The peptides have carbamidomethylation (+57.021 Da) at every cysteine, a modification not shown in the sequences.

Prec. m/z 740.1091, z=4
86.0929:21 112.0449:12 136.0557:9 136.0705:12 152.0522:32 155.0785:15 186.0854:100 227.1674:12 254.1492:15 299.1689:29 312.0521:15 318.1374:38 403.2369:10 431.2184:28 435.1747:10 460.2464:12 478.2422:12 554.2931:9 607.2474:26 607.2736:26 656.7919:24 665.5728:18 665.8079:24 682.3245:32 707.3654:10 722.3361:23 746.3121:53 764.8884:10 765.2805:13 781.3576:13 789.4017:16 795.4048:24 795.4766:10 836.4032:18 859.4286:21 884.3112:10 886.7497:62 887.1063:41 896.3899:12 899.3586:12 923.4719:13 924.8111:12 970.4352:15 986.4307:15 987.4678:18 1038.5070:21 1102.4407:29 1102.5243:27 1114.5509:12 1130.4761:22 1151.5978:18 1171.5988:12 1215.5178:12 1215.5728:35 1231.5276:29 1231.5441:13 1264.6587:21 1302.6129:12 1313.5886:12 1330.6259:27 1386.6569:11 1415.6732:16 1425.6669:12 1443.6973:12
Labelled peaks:
186.0854,b2
299.1689,b3
746.3121,y6
764.8884,y13++
795.4048,y7-CH4SO
886.7497,y24+++
970.4352,y8-NH3
987.4678,y8
1215.5728,y10
1264.6587,y11-CH4SO
Plausible peptides:
#1 ANLPGYLGNCHSSGTVILDQLGEEHM[+15.9949]K via the M+1 peak, 0.50
#2 ANLPGYLGN[+0.9840]CHSSGTVILDQLGEEHM[+15.9949]K, 0.05
The 1 Da shift has two readings: isotope or deamidation.

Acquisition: The material is from Escherichia coli. Sample details: extract: phosphopeptide enrichment. Cleavage enzyme: trypsin. MS/MS acquired on TripleTOF 5600.